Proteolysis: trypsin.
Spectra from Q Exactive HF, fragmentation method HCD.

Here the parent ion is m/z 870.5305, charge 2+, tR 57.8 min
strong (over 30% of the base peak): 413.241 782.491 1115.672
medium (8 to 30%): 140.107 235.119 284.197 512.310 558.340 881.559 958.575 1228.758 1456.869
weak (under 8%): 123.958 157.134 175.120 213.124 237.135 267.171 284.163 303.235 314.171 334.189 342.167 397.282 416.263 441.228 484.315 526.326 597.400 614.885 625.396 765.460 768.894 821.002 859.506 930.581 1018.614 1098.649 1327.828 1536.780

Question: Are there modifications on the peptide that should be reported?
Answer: Yes, this peptide has propionylation on K2.

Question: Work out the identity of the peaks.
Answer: 175.120 -> y1, 235.119 -> int PH, 237.135 -> int HV, 267.171 -> b2-NH3, 284.197 -> b2, 314.171 -> int K[+56.0262]E, 334.189 -> int PHV, 413.241 -> b3, 416.263 -> y3, 484.315 -> a4, 512.310 -> b4, 526.326 -> int K[+56.0262]EVL, 558.340 -> y10++, 597.400 -> a5, 614.885 -> y11++, 625.396 -> b5, 765.460 -> y7-NH3, 782.491 -> y7, 821.002 -> y14++, 859.506 -> b7, 881.559 -> y8, 930.581 -> a8, 958.575 -> b8, 1018.614 -> y9, 1098.649 -> y10-NH3, 1115.672 -> y10, 1228.758 -> y11, 1327.828 -> y12, 1456.869 -> y13

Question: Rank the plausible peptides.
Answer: VK[+56.0262]EVLPHVPLGVIQR [0.90]

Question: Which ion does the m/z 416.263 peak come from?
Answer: You are looking at y3 at m/z 416.263, which corresponds to the last 3 residues (IQR), charge 1+.

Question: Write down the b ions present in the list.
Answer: b2, b3, b4, b5, b7 and b8.